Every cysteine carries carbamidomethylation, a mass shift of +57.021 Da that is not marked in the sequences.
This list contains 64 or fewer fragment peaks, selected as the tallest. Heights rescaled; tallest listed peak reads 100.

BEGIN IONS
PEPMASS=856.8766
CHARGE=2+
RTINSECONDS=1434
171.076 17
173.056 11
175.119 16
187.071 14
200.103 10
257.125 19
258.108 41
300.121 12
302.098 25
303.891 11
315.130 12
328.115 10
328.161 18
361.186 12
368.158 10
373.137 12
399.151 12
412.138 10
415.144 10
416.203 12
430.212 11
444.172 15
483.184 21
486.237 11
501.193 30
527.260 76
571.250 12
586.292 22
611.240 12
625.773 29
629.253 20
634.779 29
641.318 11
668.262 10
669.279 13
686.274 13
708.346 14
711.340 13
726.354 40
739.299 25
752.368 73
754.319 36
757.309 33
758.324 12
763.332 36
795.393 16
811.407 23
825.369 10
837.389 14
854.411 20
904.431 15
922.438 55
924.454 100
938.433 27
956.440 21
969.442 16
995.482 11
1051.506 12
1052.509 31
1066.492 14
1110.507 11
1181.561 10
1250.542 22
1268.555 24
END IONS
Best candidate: DGEAGAQGAP(ox)GP(ox)AGP(ox)AGER
Confidence: 0.70
Next best: another sequence or form, 0.30
Observed mass: 1711.739 Da
Explained peaks: 173.06 = b2+ | 175.12 = y1+ | 200.10 = AGA internal | 257.13 = GAQ internal | 258.11 = GEA internal | 302.10 = b3+ | 315.13 = GEAG internal | 328.16 = AGAQ internal | 361.19 = y3+ | 373.14 = b4+ | 483.18 = b6-H2O+ | 501.19 = b6+ | 527.26 = y5-H2O+ | 611.24 = b7-H2O+ | 629.25 = b7+ | 668.26 = b8-H2O+ | 686.27 = b8+ | 739.30 = b9-H2O+ | 757.31 = b9+ | 938.43 = y10-H2O+ | 956.44 = y10+ | 1066.49 = y12-H2O+

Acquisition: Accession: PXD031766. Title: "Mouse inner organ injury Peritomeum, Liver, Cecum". Material from Mus musculus was analysed. NHS-EZ-LINK biotin-labeled matrix pulled down with streptavidin; FASP digestion with Lys-C and trypsin; nano-LC C18 (HSS T3, 105 min gradient) on Q Exactive HF, data-dependent top 10, label-free quantification. Sample conditions: strain: C57BL/6J; genotype: wild type; material: peritoneum; site: distant wound; treatment: surface matrix labeling with NHS-biotin and distant injury; time: 24 hours post injury; extract: streptavidin pulldown of biotin-labeled matrix. The digestion used trypsin. Recorded with HCD fragmentation (instrument: Q Exactive HF).